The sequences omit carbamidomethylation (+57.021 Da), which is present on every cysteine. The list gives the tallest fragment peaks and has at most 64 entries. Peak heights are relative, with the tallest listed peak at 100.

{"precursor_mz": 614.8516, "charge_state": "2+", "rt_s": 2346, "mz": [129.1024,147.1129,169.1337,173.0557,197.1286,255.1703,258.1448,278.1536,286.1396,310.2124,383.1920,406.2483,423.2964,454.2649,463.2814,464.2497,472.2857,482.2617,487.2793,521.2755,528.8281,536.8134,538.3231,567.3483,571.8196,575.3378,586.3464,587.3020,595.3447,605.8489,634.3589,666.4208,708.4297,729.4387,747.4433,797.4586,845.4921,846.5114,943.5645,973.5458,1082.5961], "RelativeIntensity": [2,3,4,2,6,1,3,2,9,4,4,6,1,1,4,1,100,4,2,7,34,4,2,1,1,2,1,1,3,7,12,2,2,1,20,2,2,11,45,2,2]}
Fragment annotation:
129.1024 → y1-18
147.1129 → y1
169.1337 → internal PV-28
173.0557 → b2
197.1286 → internal PV
258.1448 → a3
278.1536 → y2
286.1396 → b3
310.2124 → internal LPV
383.1920 → b4
406.2483 → y3
423.2964 → internal LPVL
454.2649 → a5
463.2814 → y8-18^2
464.2497 → b5-18
472.2857 → y8^2
482.2617 → b5
521.2755 → y4
528.8281 → y9^2
538.3231 → internal PVLID
567.3483 → a6
586.3464 → y10^2
595.3447 → b6
605.8489 → precursor-18^2
634.3589 → y5
666.4208 → internal PVLIDK
708.4297 → b7
729.4387 → y6-18
747.4433 → y6
846.5114 → y7
943.5645 → y8
1082.5961 → b10
Peptide call: GDLPVLIDKMK
How sure: 99%
Formula: C55H97N13O16S; Monoisotopic mass: 1227.6897 Da; Share of listed intensity explained: 94%

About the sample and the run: The sample: run type: standard. Ion dissociation was performed by HCD. These are synthetic peptides, not a digest.